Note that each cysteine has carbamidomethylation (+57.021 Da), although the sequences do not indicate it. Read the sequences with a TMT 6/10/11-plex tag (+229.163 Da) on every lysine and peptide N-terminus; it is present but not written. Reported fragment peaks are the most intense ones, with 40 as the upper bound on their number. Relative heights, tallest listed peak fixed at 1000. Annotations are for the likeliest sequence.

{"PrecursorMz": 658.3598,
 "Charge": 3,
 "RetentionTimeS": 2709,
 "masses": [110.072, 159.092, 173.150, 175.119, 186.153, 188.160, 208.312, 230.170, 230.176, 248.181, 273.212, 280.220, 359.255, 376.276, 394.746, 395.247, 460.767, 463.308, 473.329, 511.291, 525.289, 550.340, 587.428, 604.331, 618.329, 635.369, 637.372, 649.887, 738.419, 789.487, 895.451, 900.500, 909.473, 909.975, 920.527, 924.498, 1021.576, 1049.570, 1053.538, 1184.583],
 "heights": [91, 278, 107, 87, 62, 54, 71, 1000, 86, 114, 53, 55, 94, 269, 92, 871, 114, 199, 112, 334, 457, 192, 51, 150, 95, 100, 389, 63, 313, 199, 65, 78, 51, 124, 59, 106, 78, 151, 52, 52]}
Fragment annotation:
y1	376.276
y2	463.308
y3	550.340
y4	637.372
y5	738.419
y6	924.498
y7	1053.538
y8	1184.583
b1	587.428
b3	789.487
b3++	395.247
b4	920.527
b4++	460.767
b5	1049.570
b5++	525.289
b6++	618.329
a5	1021.576
Imm-W	159.092
tag ion	230.170
Candidate sequences:
1. KSDMEWTSSSK - very strong, 99%
PTMs: only the fixed ones
Precursor mass error: +1.6 ppm
Matched intensity: 71%
Bond coverage: 9 of 10
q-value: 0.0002
Source protein: Helicase-like transcription factor (HLTF, Q14527)
Residues the ladder does not order: S2-D3

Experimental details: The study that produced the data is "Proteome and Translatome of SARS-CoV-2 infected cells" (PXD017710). Material from Homo sapiens was analysed. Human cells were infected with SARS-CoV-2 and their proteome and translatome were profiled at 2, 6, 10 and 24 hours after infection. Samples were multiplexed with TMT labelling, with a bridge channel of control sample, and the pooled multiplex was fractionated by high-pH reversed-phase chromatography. Recorded for this sample: run type: fraction series; material: cells; fraction: 5. Cleaved with trypsin. Fragmentation by HCD; spectra measured on Q Exactive HF.